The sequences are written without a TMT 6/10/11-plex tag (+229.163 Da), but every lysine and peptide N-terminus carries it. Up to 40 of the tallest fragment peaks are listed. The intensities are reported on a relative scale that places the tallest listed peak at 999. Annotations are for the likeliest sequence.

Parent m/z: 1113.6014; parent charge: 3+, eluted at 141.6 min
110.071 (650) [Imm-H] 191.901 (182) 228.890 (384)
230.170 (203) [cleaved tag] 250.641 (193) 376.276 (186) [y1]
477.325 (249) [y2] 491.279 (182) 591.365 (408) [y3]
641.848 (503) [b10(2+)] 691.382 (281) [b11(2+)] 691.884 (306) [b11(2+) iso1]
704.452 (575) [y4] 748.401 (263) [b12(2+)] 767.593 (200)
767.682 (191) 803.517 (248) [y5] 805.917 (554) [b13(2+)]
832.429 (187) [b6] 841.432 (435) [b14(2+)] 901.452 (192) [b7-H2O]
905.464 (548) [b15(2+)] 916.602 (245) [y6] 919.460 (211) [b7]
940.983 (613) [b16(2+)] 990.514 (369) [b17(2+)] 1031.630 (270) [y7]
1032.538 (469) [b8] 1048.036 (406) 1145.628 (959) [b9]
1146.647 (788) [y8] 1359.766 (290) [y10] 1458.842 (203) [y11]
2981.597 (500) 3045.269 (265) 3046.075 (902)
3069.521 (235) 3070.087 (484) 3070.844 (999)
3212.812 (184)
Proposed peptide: DTEGLSSLIHVNDAQAVNVDDLVINTK
Certainty: 99%
Chemical formula: C138[13C]8H242N36[15N]2O50
Monoisotopic mass: 3337.7771 Da
Error: +1.6 ppm
Share of listed intensity explained: 66%
Bonds covered: 20 of 26
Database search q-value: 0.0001
Protein match: Tyrosine-protein kinase CpsD (E6L36_04785, A0A508YPX1)
Location: 88-114
Protein's organism: Lacticaseibacillus rhamnosus
Measured neutral mass: 3337.782 Da
Stretches of unproven order: D1-S6, N18-V19

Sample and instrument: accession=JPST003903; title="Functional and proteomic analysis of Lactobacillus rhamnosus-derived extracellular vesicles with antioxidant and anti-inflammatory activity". Source organism: Lacticaseibacillus rhamnosus. Experimental condition: strain: BS-Pro-8 (KCTC 15876BP); material: bacterial vesicles (extracellular vesicles and cell-derived vesicles, pooled); method: TMT 6-plex, nano-LC C18, Orbitrap Exploris 480; tmt channels: extracellular vesicles and cell-derived vesicles. Protease for the digest: trypsin. Ions fragmented via HCD.